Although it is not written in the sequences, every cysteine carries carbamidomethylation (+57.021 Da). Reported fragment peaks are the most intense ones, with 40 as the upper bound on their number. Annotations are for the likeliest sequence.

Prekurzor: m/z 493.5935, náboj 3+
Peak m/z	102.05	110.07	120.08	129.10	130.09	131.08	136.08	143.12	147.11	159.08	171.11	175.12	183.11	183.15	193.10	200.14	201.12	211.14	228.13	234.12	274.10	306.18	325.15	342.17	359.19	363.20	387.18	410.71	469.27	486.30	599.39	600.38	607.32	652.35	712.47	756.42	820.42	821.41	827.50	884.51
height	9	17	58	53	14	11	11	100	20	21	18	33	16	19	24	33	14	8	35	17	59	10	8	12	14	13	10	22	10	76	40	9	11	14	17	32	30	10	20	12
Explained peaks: y1 = 147.11 | y7 = 820.42 | y7^2 = 410.71 | b2 = 171.11 | y1-H2O = 129.10 | y1-NH3 = 130.09 | y7-CH4SO = 756.42 | a2 = 143.12 | imm. F = 120.08
Potential peptides:
  GLNLNFPM(+15.99)SDKVK, 0.90
Modifications: oxidation on M8; Chemical formula: C65H107N17O20S; Intensity explained: 36%; Bonds covered: 3 of 12; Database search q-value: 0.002; Observed mass: 1477.759 Da

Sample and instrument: Peptides were generated by digestion with trypsin. Fragmentation by HCD; spectra measured on Q Exactive.